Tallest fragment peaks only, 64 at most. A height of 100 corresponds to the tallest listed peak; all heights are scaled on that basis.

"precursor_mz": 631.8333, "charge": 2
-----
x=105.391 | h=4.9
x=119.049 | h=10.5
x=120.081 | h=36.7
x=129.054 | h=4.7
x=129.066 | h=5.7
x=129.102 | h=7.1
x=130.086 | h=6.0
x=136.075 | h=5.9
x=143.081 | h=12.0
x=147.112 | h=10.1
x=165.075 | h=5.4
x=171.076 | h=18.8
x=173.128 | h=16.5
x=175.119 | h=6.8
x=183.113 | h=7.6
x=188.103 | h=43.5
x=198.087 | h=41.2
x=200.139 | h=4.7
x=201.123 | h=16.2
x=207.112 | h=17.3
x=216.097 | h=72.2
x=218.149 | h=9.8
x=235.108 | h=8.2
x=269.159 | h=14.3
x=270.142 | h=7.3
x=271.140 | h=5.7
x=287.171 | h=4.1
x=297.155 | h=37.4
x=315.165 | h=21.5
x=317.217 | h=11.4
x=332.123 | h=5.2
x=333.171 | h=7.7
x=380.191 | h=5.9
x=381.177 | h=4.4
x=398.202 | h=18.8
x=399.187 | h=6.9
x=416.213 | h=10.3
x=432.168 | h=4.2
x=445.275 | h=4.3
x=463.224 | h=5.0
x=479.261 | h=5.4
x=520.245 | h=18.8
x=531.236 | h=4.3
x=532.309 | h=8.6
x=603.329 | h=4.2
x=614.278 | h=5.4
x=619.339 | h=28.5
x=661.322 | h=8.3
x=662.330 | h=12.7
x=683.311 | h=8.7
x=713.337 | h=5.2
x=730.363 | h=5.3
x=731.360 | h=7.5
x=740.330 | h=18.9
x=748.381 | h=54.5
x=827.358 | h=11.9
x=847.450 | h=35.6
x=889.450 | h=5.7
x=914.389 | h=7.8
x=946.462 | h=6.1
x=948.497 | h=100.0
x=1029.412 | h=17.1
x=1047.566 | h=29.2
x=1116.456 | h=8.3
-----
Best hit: NTVTVESSQVAK
Confidence: 99%
PTMs: none
Calculated monoisotopic mass: 1261.6514 Da
Mass error: +0.5 ppm
Cleavages seen: 10 of 11
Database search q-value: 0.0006
Taxon: Dictyostelium discoideum
Peak assignments:
-----
x=105.391 | h=4.9 | label=n/a
x=119.049 | h=10.5 | label=n/a
x=120.081 | h=36.7 | label=n/a
x=129.054 | h=4.7 | label=n/a
x=129.066 | h=5.7 | label=n/a
x=129.102 | h=7.1 | label=y1-18
x=130.086 | h=6.0 | label=y1-17
x=136.075 | h=5.9 | label=n/a
x=143.081 | h=12.0 | label=n/a
x=147.112 | h=10.1 | label=y1
x=165.075 | h=5.4 | label=n/a
x=171.076 | h=18.8 | label=n/a
x=173.128 | h=16.5 | label=n/a
x=175.119 | h=6.8 | label=n/a
x=183.113 | h=7.6 | label=n/a
x=188.103 | h=43.5 | label=a2
x=198.087 | h=41.2 | label=b2-18
x=200.139 | h=4.7 | label=y2-18
x=201.123 | h=16.2 | label=y2-17
x=207.112 | h=17.3 | label=n/a
x=216.097 | h=72.2 | label=b2
x=218.149 | h=9.8 | label=y2
x=235.108 | h=8.2 | label=n/a
x=269.159 | h=14.3 | label=n/a
x=270.142 | h=7.3 | label=n/a
x=271.140 | h=5.7 | label=n/a
x=287.171 | h=4.1 | label=a3
x=297.155 | h=37.4 | label=b3-18
x=315.165 | h=21.5 | label=b3
x=317.217 | h=11.4 | label=y3
x=332.123 | h=5.2 | label=n/a
x=333.171 | h=7.7 | label=n/a
x=380.191 | h=5.9 | label=n/a
x=381.177 | h=4.4 | label=n/a
x=398.202 | h=18.8 | label=b4-18
x=399.187 | h=6.9 | label=b4-17
x=416.213 | h=10.3 | label=b4
x=432.168 | h=4.2 | label=internal ESSQ
x=445.275 | h=4.3 | label=y4
x=463.224 | h=5.0 | label=n/a
x=479.261 | h=5.4 | label=n/a
x=520.245 | h=18.8 | label=n/a
x=531.236 | h=4.3 | label=n/a
x=532.309 | h=8.6 | label=y5
x=603.329 | h=4.2 | label=n/a
x=614.278 | h=5.4 | label=n/a
x=619.339 | h=28.5 | label=y6
x=661.322 | h=8.3 | label=n/a
x=662.330 | h=12.7 | label=n/a
x=683.311 | h=8.7 | label=n/a
x=713.337 | h=5.2 | label=n/a
x=730.363 | h=5.3 | label=n/a
x=731.360 | h=7.5 | label=b7
x=740.330 | h=18.9 | label=n/a
x=748.381 | h=54.5 | label=y7
x=827.358 | h=11.9 | label=n/a
x=847.450 | h=35.6 | label=y8
x=889.450 | h=5.7 | label=n/a
x=914.389 | h=7.8 | label=n/a
x=946.462 | h=6.1 | label=n/a
x=948.497 | h=100.0 | label=y9
x=1029.412 | h=17.1 | label=n/a
x=1047.566 | h=29.2 | label=y10
x=1116.456 | h=8.3 | label=n/a
-----

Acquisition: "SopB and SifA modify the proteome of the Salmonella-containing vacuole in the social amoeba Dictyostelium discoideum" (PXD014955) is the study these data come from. The study covers Dictyostelium discoideum and Salmonella enterica subsp. enterica serovar Typhimurium str. 14028S. The study asks how the Salmonella Typhimurium effectors SopB and SifA remodel the Salmonella-containing vacuole in the amoeba Dictyostelium discoideum. Fractions enriched in the vacuoles were isolated from amoebae infected with wild-type, sopB or sifA bacteria and analysed by gel-fractionated shotgun proteomics. The sample: fraction: gel slice 1. Protein digestion was performed with trypsin. Note that the data were acquired on Q Exactive with HCD fragmentation.